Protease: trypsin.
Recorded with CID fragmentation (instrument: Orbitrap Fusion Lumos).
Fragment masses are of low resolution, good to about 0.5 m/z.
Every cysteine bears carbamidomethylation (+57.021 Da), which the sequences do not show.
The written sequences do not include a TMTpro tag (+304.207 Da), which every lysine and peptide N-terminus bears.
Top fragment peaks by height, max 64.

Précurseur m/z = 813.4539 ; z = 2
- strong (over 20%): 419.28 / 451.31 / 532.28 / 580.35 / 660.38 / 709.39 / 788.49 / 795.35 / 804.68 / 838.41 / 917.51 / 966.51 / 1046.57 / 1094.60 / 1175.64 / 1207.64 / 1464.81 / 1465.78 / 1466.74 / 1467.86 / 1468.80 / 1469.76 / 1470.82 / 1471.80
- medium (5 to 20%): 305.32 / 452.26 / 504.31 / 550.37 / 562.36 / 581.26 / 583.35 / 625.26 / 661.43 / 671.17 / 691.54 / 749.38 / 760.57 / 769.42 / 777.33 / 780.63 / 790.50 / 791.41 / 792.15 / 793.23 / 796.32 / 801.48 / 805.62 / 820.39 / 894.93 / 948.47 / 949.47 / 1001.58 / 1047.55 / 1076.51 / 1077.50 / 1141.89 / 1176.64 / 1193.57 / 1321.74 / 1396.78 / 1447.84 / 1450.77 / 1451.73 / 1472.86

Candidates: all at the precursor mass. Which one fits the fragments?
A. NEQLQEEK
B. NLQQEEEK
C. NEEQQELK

B, that is, NLQQEEEK.

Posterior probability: 99%
Fragment assignments:
419.28 b1
451.31 y1
452.26 y1 isotope
504.31 a2
532.28 b2
562.36 y2-H2O
580.35 y2
581.26 y2 isotope
660.38 b3
661.43 b3 isotope
691.54 y3-H2O
709.39 y3
760.57 a4
788.49 b4
804.68 prec-H2O++
820.39 y4-H2O
838.41 y4
917.51 b5
948.47 y5-H2O
949.47 y5-NH3
966.51 y5
1046.57 b6
1047.55 b6 isotope
1076.51 y6-H2O
1077.50 y6-NH3
1094.60 y6
1175.64 b7
1176.64 b7 isotope
1207.64 y7